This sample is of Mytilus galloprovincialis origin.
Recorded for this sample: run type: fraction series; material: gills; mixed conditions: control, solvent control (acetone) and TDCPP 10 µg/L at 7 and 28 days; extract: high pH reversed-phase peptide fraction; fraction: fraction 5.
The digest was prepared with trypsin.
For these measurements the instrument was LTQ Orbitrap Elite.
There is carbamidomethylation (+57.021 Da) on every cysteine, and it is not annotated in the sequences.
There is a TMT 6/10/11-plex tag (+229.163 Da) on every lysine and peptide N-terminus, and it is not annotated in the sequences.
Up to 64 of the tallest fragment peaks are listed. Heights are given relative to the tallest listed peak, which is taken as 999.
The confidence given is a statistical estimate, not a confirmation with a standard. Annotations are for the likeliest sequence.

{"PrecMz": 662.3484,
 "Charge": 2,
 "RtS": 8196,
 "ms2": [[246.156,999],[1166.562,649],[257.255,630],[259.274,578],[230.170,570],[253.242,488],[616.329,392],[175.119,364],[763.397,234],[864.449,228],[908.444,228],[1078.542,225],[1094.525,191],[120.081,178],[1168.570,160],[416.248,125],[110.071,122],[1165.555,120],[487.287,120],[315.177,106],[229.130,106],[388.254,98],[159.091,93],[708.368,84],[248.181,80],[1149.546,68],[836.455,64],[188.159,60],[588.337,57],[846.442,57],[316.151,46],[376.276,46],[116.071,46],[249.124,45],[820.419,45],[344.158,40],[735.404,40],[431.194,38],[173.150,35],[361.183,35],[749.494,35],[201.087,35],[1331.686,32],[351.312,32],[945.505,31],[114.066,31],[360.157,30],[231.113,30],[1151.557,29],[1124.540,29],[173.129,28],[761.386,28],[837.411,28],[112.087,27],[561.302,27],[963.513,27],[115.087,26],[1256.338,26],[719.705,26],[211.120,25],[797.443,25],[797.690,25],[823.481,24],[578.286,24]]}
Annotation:
ion	m/z
imm R-NH3	112.09
imm F	120.08
imm W	159.09
y(1)	175.12
internal AE	201.09
y(2)-NH3	229.13
whole tag	230.17
internal FT-H2O	231.11
y(2)	246.16
internal FT	249.12
internal TVD	316.15
y(3)-NH3	344.16
y(3)	361.18
a(1)	388.25
b(1)	416.25
b(2)	487.29
y(5)	561.30
a(3)	588.34
b(3)	616.33
y(6)	708.37
a(4)	735.40
b(4)	763.40
a(5)	836.46
y(7)	837.41
b(5)-H2O	846.44
b(5)	864.45
y(8)	908.44
b(6)-H2O	945.51
b(6)	963.51
b(7)	1078.54
Proposed peptide: WAEFTVDAR - 99%
Molecular formula: C58[13C]4H91N14[15N]O17 | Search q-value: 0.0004 | From protein: Calponin-homology (CH) domain-containing protein (MGAL_10B092334B, A0A8B6CEG0) | Organism: Mytilus galloprovincialis